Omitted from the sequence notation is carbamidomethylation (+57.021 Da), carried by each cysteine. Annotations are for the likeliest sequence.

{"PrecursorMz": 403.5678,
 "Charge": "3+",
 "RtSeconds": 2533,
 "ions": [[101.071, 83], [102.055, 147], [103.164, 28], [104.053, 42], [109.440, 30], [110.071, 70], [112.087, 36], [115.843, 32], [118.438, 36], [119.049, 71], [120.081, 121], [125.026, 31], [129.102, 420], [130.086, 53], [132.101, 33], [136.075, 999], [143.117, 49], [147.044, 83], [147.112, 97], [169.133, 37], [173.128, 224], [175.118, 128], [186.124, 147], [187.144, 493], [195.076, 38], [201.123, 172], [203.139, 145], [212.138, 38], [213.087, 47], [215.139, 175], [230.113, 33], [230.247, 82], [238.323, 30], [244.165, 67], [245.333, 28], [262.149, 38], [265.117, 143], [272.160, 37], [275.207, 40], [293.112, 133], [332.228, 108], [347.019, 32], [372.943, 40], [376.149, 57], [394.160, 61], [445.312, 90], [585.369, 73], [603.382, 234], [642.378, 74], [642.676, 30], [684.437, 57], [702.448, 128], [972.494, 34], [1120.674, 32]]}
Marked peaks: y1+ 147.112; y2+ 275.207; y3+ 332.228; y4+ 445.312; y6+ 603.382; y7+ 702.448; b2+ 293.112; b3+ 394.160; y1-H2O+ 129.102; y1-NH3+ 130.086; y6-H2O+ 585.369; y7-H2O+ 684.437; b3-H2O+ 376.149; a2+ 265.117; int GTI 272.160; imm(E) 102.055; imm(Y) 136.075
Interpretation: YETLVGTIGKK
How sure: 99%
Calculated mass: 1207.6812 Da; Precursor error: +0.3 ppm; Matched intensity: 50%; Bonds covered: 8 of 10; Protein: M-phase phosphoprotein 6 (MPHOSPH6, Q99547); Measured neutral mass: 1207.682 Da; Order not fixed by the main ion series: Y1-E2, G6-T7

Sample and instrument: The sample comes from Homo sapiens. The protease used was trypsin. Measured on LTQ Orbitrap Velos (HCD).